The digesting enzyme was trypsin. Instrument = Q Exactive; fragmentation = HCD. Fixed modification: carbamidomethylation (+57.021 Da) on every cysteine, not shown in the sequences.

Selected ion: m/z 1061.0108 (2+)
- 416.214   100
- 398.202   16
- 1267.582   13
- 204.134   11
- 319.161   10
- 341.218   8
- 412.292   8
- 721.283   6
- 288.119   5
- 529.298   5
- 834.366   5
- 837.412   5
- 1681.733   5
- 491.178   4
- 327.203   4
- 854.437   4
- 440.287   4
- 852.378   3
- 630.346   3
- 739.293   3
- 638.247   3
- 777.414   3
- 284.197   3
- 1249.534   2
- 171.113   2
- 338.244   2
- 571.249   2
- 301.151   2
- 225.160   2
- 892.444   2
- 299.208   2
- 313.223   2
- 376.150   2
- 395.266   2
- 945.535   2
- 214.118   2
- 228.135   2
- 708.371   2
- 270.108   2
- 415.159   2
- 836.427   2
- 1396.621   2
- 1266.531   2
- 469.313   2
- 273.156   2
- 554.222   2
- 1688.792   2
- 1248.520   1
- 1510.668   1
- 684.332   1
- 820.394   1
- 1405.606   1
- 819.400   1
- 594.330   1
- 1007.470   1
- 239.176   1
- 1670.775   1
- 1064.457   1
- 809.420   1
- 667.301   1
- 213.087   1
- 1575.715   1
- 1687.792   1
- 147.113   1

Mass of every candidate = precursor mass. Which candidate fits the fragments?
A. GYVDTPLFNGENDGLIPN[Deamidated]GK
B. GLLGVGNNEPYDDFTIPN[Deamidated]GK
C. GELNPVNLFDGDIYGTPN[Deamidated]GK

Option B.

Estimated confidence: 99%
Annotated peaks: {"y4": 416.214, "y4-H2O": 398.202, "y11": 1267.582, "y2": 204.134, "y3": 319.161, "b4": 341.218, "a5": 412.292, "y5": 529.298, "b9-NH3": 837.412, "y15": 1681.733, "int(PYDD)": 491.178, "int(LGVG)": 327.203, "b9": 854.437, "b5": 440.287, "y6": 630.346, "int(PYDDFT)": 739.293, "int(PYDDF)": 638.247, "y7": 777.414, "b3": 284.197, "b2": 171.113, "y3-H2O": 301.151, "y8": 892.444, "a4": 313.223, "int(PYD)": 376.150, "int(GVG)": 214.118, "b8-NH3": 708.371, "int(PN[Deamidated]G)": 270.108, "int(GNNE)": 415.159, "b9-H2O": 836.427, "y12": 1396.621, "b16-NH3": 1688.792, "y13": 1510.668, "b7-NH3": 594.330, "y9": 1007.470, "int(PN[Deamidated])": 213.087, "b16-H2O": 1687.792, "y1": 147.113}